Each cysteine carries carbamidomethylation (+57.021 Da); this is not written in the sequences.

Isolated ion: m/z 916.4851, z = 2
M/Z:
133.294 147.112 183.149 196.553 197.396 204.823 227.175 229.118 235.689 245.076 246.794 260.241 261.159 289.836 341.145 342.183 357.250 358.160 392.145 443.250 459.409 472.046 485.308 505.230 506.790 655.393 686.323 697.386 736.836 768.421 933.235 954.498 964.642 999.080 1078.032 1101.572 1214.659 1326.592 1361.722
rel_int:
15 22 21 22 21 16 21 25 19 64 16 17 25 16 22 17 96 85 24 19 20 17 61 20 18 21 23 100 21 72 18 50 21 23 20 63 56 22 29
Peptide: EDLIFIFWAPDGAPLK - 0.99
Monoisotopic mass: 1830.9556 Da | Intensity explained: 63% | Bond coverage: 11 of 15 | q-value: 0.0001 | From protein: Cofilin 1 (CFL1, A0A671TTS1) | Position in protein: 152-167 | Measured neutral mass: 1830.956 Da | Residues whose order the peaks leave open: E1-D2, P10-D11, G12-A13, P14-L15
Explained peaks: 697.386 [y7], 357.250 [y3], 358.160 [b3], 768.421 [y8], 245.076 [b2], 1101.572 [y10], 485.308 [y5], 1214.659 [y11], 954.498 [y9], 1361.722 [y12], 261.159 [internal IF], 229.118 [internal DL], 341.145 [internal APDG], 147.112 [y1], 227.175 [internal LI]

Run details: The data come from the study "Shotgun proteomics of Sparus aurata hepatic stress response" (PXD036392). Organism: Sparus aurata. Recorded for this sample: material: liver; trial: overcrowding; time: 54 days. Protease used: trypsin. MS/MS acquired on Q Exactive.